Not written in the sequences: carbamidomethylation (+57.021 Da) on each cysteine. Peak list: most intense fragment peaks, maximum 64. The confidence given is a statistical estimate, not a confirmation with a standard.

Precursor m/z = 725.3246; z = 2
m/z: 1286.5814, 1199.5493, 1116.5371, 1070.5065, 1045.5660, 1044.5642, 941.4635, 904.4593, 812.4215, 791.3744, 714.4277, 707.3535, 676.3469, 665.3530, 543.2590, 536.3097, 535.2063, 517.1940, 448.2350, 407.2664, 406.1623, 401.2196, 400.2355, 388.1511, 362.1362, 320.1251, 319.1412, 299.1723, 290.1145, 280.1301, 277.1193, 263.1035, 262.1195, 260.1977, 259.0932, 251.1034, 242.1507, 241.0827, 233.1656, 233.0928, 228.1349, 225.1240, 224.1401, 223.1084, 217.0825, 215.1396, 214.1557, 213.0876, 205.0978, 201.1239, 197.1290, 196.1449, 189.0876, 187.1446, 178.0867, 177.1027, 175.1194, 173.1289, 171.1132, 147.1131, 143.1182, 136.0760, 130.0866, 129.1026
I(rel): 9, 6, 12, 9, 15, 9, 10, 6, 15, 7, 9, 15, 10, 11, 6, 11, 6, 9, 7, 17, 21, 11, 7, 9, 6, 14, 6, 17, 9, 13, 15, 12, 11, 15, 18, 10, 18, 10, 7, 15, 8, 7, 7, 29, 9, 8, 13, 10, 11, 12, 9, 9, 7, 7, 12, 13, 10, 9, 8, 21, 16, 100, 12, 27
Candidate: YSEEEFEEFLK [high, 99%]
Modifications: none | Chemical formula: C67H92N12O24 | Calculated monoisotopic mass: 1448.6347 Da | Mass error: -0.1 ppm | Backbone bonds with an ion: 10 of 10 | Residues whose order the peaks leave open: none
Interpreted peaks: 136.0760 Y immonium; 223.1084 a2; 129.1026 y1-18; 406.1623 int(EEF); 147.1131 y1; 407.2664 y3; 260.1977 y2; 812.4215 y6; 233.0928 b2-18; 130.0866 y1-17; 536.3097 y4; 665.3530 y5; 941.4635 y7; 251.1034 b2; 1070.5065 y8; 1286.5814 y10; 388.1511 int(EEF-18); 362.1362 b3-18; 535.2063 int(EEEF); 1199.5493 y9

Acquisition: Species of origin: Fusobacterium nucleatum subsp. nucleatum ATCC 23726. Experimental condition: strain: ATCC 23726; material: cells; genome: NZ_CP028109.1. Protease: trypsin. Measured on Orbitrap Fusion (HCD).